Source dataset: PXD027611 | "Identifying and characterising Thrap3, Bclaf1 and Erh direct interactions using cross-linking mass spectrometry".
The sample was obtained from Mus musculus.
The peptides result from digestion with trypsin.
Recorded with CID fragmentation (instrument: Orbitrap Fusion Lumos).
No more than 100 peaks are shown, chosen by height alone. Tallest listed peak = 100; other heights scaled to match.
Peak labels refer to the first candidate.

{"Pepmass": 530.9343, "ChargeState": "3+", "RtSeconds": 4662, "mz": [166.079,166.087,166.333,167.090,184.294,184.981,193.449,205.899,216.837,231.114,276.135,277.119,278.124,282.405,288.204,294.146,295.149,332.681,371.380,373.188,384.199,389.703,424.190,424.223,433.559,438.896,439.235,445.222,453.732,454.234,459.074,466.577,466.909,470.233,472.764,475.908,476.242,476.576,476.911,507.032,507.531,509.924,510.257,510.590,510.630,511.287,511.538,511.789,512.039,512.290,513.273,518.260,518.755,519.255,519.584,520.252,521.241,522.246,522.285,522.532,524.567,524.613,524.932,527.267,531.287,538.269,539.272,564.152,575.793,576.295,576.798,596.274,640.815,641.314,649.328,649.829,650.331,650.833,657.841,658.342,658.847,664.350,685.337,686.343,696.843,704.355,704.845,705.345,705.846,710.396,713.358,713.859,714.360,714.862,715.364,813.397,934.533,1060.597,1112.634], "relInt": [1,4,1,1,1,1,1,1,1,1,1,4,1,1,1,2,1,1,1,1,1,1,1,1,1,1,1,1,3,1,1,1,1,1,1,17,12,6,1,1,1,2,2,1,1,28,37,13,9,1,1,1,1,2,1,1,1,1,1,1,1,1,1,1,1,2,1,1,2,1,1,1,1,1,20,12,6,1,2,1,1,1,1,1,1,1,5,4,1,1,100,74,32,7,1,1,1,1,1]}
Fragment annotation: 166.087 y1 | 294.146 y2 | 538.269 y4 | 685.337 y5 | 813.397 y6 | 664.350 b7 | 332.681 b7(2+) | 389.703 b8(2+) | 453.732 b9(2+) | 527.267 b10(2+) | 575.793 b11(2+) | 649.328 b12(2+) | 713.358 b13(2+) | 276.135 y2-H2O | 277.119 y2-NH3 | 424.190 y3-NH3 | 521.241 y4-NH3 | 445.222 b9-NH3(2+) | 518.260 b10-H2O(2+) | 518.755 b10-NH3(2+) | 640.815 b12-NH3(2+) | 704.355 b13-H2O(2+) | 704.845 b13-NH3(2+) | 524.932 prec-H2O(3+) | 373.188 QFP internal | 167.090 y1+i | 278.124 y2-NH3+i | 295.149 y2+i | 454.234 b9(2+)+i | 519.255 b10-NH3(2+)+i | 522.246 y4-NH3+i | 539.272 y4+i | 576.295 b11(2+)+i | 576.798 b11(2+)+2i | 641.314 b12-NH3(2+)+i | 649.829 b12(2+)+i | 650.331 b12(2+)+2i | 650.833 b12(2+)+3i | 686.343 y5+i | 705.345 b13-NH3(2+)+i | 705.846 b13-NH3(2+)+2i | 713.859 b13(2+)+i | 714.360 b13(2+)+2i | 714.862 b13(2+)+3i
Match: RPAGGPQNQFPFQF
Probability correct: 0.90
Formula: C74H103N21O19
Calculated mass: 1589.7739 Da
Share of listed intensity explained: 67%
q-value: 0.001
Organism: Mus musculus
Neutral mass: 1589.781 Da
Order taken from the database: R1-Q7